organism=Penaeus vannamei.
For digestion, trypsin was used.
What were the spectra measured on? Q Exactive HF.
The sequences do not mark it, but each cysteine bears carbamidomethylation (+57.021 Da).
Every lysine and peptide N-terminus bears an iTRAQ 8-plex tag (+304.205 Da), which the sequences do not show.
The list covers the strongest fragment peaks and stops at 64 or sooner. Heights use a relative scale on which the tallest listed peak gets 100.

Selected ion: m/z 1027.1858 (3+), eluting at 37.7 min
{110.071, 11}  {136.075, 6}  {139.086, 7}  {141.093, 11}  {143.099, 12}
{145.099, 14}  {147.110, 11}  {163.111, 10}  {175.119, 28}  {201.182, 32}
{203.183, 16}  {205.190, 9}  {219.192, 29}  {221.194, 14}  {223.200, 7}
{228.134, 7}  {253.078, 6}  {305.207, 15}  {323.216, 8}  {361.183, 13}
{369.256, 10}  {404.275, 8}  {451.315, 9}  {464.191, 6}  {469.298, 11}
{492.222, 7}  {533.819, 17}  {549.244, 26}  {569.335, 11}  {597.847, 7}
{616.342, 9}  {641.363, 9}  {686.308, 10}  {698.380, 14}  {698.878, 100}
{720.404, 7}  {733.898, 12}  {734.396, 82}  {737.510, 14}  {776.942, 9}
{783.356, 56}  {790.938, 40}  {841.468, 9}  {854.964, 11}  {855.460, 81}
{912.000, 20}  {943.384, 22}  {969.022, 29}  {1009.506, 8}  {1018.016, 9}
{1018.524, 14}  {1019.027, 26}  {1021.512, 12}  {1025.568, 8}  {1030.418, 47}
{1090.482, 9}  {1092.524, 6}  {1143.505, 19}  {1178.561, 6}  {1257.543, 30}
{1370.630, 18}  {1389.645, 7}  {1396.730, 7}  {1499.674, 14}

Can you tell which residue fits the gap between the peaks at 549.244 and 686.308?
The gap is 137.064, which matches histidine (H), residue mass 137.059.

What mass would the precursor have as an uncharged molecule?
With 1.00728 as the proton mass, (m/z − 1.00728) × 3 = 3078.536 Da.

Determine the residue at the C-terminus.
Arginine, i.e. R.

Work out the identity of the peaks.
y1 +R 175.12, y3 +GE 361.18, y4 +M 492.22, y5 +G 549.24, y6 +H 686.31, y7 +P 783.36, y8 +C 943.38, y9 +S 1030.42, y10 +L 1143.51, y11 +N 1257.54, y12 +L 1370.63, y13 +E 1499.67, b1 +K 737.51, b1 2+ 369.26, b3 2+ +AE 469.30, b4 2+ +E 533.82, b5 2+ +A 569.34, b6 2+ +G 597.85, b7 2+ +S 641.36, b8 2+ +D 698.88, b9 2+ +A 734.40, b10 2+ +L 790.94, b11 2+ +E 855.46, b12 2+ +L 912.00, b13 2+ +N 969.02, b14 2+ +L 1025.57, precursor-NH3 3+ 1021.51, internal LN 228.13, imm. H 110.07

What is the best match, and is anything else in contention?
- KAEEAGSDALELNLSCPHGMGER	0.99

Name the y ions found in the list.
y1, y3, y4, y5, y6, y7, y8, y9, y10, y11, y12 and y13.